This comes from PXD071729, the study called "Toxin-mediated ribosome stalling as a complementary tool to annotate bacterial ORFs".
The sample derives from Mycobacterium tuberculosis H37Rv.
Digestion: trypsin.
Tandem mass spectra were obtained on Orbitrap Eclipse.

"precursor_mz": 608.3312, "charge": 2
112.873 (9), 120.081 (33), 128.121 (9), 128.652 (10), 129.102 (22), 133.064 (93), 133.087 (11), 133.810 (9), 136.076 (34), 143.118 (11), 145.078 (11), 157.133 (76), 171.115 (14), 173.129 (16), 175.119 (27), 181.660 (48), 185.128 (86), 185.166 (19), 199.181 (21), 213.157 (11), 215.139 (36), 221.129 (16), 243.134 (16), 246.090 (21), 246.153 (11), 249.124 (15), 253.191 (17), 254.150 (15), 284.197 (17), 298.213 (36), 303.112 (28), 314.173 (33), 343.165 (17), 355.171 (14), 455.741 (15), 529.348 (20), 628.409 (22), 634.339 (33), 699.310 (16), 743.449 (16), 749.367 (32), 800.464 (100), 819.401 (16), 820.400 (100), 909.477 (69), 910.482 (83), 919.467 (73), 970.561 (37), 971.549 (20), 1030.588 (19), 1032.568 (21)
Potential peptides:
#1 MNGLGDVLAVAR (secure)
Modifications: none
Theoretical neutral mass: 1214.6441 Da
Precursor error: +3.0 ppm
Share of listed intensity explained: 18%
Cleavages seen: 8 of 11
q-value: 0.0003
Protein: Transcriptional regulatory protein (Rv2017, O53463)
Order not fixed by the main ion series: M1-N2, L8-V10
Assigned peaks:
m/z 175.119: y(1)
m/z 246.090: b(2)
m/z 246.153: y(2)
m/z 303.112: b(3)
m/z 529.348: y(5)
m/z 628.409: y(6)
m/z 743.449: y(7)
m/z 800.464: y(8)
m/z 970.561: y(10)